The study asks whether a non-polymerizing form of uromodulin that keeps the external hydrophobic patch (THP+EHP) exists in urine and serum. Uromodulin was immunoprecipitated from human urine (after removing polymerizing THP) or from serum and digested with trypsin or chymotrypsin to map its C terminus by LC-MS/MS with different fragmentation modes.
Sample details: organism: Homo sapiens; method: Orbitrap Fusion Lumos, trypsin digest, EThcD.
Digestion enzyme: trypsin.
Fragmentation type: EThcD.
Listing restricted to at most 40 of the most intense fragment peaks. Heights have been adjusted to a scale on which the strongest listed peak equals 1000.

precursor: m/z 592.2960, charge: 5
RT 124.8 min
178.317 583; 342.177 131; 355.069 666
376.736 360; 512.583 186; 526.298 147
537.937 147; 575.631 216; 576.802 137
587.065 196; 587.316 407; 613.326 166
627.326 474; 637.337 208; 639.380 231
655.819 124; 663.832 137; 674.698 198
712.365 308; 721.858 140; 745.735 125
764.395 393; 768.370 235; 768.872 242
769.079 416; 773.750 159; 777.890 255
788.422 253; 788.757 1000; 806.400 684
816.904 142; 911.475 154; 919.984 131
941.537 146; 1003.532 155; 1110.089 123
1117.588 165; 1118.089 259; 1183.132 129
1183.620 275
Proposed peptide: EALKWNHGPFEIPADIYAEWDAKEK
Probability: 60%
Measured neutral mass: 2956.444 Da
Matched peaks:
- 768.370: y13^2
- 512.583: y13^3
- 816.904: z14^2
- 663.832: c11^2
- 768.872: y13^2 iso1